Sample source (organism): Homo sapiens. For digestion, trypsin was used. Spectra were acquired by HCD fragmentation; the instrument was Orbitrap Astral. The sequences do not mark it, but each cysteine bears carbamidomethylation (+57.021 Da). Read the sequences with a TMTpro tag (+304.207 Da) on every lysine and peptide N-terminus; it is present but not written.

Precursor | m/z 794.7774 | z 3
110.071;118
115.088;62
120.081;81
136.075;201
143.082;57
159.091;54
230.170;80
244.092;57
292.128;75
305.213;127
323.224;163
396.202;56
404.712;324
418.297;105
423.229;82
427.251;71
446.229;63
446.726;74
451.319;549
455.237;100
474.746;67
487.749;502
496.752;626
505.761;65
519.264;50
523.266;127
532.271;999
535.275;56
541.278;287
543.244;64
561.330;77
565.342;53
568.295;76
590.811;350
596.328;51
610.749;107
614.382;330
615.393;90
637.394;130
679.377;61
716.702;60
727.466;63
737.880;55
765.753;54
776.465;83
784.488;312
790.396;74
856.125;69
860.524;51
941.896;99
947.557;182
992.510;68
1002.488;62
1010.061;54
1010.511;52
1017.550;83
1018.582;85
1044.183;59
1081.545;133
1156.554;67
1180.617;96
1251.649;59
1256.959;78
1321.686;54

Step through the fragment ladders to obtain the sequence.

From precursor m/z 794.7774 and charge 3+, the neutral mass comes to 2381.310 Da.

From the C-terminus, the y series, with water plus one proton (19.018) as its origin:
y1 451.319: +432.301 = K(+304.21)
y2 614.382: +163.063 = Y
y3 727.466: +113.084 = L/I
y4 784.488: +57.022 = G
y5 947.557: +163.069 = Y
y6 1018.582: +71.025 = A
Delta mass, final y ion to intact peptide (MH+): 1363.74 = a stretch that the mass alone does not identify

b fragments, read from the N-terminus, starting with one proton (1.007):
b1 418.297: +417.290 = L/I with the terminal +304.21
b3 679.377: +261.080 = a gap that fits C(+57.02) + T, or M(+15.99) + N (order open)
b(n) 1010.511: +331.134 = a stretch that the mass alone does not identify
b(n) 1081.545: +71.034 = A
b(n) 1180.617: +99.072 = V
b(n) 1251.649: +71.032 = A

Between the cleavages of b 1251.649 and y 1018.582, by the precursor mass: 113.09 = L/I

Sequence with mass gaps: L[261.080][331.134]AVALAYGLYK. Each L may be isoleucine.

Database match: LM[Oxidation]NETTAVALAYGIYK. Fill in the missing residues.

261.080: M[Oxidation]N, 261.078 by calculation
331.134: ETT, 331.138 by calculation
The peptide's calculated mass is 2381.316 Da.

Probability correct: 0.99
Peak assignments:
451.319 → y1
614.382 → y2
727.466 → y3
784.488 → y4
947.557 → y5
1018.582 → y6
418.297 → b1
679.377 → b3
1010.511 → b6
1081.545 → b7
1180.617 → b8
1251.649 → b9
992.510 → b6-H2O
1017.550 → b7-CH4SO
292.128 → AYG internal
136.075 → imm. Y
305.213 → tag ion